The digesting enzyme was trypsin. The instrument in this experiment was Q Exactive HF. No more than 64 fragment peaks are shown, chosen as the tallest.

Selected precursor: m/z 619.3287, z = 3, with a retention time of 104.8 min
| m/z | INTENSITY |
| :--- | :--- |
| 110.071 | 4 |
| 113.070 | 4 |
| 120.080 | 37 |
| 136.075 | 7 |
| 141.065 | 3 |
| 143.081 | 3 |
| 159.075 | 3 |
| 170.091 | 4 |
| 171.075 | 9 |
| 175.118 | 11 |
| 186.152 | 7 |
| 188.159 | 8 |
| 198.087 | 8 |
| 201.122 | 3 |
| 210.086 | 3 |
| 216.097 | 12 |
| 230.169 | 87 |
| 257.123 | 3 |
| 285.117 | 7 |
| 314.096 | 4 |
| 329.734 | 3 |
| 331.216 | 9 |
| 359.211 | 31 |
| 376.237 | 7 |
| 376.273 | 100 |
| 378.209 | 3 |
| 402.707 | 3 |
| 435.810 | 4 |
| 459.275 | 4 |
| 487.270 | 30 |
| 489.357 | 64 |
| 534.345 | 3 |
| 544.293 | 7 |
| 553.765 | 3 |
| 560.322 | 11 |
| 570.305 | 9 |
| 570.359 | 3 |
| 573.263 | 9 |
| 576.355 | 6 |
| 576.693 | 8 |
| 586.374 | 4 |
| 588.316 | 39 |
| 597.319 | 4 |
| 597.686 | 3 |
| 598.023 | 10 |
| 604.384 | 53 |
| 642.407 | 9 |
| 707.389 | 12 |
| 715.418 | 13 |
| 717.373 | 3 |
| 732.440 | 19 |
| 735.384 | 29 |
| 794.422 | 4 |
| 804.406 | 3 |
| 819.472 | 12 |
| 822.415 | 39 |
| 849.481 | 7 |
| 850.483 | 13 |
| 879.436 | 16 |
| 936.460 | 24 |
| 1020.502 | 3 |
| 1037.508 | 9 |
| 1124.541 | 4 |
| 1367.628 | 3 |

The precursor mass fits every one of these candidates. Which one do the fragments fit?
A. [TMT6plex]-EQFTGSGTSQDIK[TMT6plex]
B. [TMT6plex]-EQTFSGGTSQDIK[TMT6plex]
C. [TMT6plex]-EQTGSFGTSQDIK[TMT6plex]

Candidate B.

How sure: 0.99
Fragment assignments: 376.27 (y(1)), 230.17 (cleaved tag), 489.36 (y(2)), 604.38 (y(3)), 588.32 (b(3)), 822.42 (b(5)), 120.08 (imm(F)), 359.21 (b(1)), 487.27 (b(2)), 735.38 (b(4)), 936.46 (b(7)), 732.44 (y(4)), 879.44 (b(6)), 715.42 (y(4)-NH3), 819.47 (y(5)), 707.39 (a(4)), 216.10 (SQ internal), 560.32 (a(3)), 1037.51 (b(8)), 570.31 (b(3)-H2O), 331.22 (a(1)), 198.09 (SQ-H2O internal), 459.28 (a(2)), 794.42 (a(5)), 1124.54 (b(9)), 586.37 (y(3)-H2O), 717.37 (b(4)-H2O), 159.08 (GT internal), 804.41 (b(5)-H2O), 141.07 (GT-H2O internal), 1367.63 (b(11))